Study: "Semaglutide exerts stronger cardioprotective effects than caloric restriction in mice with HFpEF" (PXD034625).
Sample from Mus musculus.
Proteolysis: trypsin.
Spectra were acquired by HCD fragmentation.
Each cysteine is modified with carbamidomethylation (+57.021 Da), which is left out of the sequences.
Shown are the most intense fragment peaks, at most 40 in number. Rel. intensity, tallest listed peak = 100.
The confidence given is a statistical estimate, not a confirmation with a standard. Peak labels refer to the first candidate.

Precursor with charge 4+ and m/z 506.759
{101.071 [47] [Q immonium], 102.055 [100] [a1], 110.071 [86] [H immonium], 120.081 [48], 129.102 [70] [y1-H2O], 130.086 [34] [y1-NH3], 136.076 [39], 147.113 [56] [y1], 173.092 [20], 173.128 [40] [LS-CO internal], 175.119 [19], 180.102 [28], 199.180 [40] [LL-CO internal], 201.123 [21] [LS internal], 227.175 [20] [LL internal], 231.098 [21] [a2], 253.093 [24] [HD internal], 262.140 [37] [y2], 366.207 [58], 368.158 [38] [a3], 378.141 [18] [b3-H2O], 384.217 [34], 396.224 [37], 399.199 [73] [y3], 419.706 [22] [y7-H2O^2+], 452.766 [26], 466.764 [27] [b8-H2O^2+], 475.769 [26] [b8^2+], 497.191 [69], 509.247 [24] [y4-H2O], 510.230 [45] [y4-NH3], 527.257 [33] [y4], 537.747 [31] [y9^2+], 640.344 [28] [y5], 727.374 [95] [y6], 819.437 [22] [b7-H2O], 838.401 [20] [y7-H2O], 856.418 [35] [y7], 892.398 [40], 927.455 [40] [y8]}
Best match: EEHKLSLLM[Oxidation]AESLQHDK [99%]
Mods: oxidation on M9
Molecular formula: C86H142N24O30S
Monoisotopic mass: 2023.0044 Da
Explained intensity: 74%
Cleavages seen: 9 of 16
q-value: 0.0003
Taxon: Mus musculus
Neutral mass: 2023.007 Da
Order not shown by the fragments: E1-L8